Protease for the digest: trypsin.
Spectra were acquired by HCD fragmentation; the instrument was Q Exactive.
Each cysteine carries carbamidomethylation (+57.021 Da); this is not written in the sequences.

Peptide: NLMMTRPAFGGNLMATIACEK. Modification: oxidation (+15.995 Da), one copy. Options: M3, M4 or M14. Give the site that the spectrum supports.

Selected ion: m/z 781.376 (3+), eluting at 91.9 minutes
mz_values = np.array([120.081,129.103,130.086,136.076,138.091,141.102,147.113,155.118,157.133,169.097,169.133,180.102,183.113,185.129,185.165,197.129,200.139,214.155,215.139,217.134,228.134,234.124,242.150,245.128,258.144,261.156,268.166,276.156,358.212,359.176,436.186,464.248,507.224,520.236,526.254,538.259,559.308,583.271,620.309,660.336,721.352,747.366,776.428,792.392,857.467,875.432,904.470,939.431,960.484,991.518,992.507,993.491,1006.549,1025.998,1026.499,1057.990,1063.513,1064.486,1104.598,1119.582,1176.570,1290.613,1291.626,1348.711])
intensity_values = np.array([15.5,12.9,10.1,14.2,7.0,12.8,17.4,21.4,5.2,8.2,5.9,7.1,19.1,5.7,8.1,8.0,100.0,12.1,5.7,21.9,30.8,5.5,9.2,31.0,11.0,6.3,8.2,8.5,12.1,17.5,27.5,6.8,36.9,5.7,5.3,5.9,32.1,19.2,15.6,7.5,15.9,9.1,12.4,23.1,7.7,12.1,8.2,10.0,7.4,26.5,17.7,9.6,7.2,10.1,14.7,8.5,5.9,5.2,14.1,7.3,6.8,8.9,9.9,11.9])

The modification resides on M14; written in full, NLMMTRPAFGGNLM(ox)ATIACEK. For b6 at 747.366, y8 at 939.431 and b12 at 1290.613, M14 gives a match and placement on M4 gives none. Placement on M14 fits b3 at 359.176, b6 at 747.366 and y8 at 939.431; placement on M3 does not.

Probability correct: 0.99
Peak assignments:
| m/z | ion |
|---|---|
| 120.081 | immonium F |
| 129.103 | y1-H2O |
| 130.086 | y1-NH3 |
| 141.102 | PA-CO internal |
| 147.113 | y1 |
| 157.133 | IA-CO internal |
| 169.097 | PA internal |
| 185.129 | IA internal |
| 197.129 | TI-H2O internal |
| 200.139 | a2 |
| 215.139 | TI internal |
| 228.134 | b2 |
| 258.144 | y2-H2O |
| 276.156 | y2 |
| 359.176 | b3 |
| 436.186 | y3 |
| 507.224 | y4 |
| 520.236 | MMTR internal |
| 620.309 | y5 |
| 721.352 | y6 |
| 747.366 | b6 |
| 792.392 | y7 |
| 875.432 | y8-CH4SO |
| 939.431 | y8 |
| 1025.998 | y19-CH4SO(2+) |
| 1026.499 | y19-CH4SO(2+) M+1 |
| 1057.990 | y19(2+) |
| 1176.570 | b11 |
| 1290.613 | b12 |
| 1291.626 | b12 M+1 |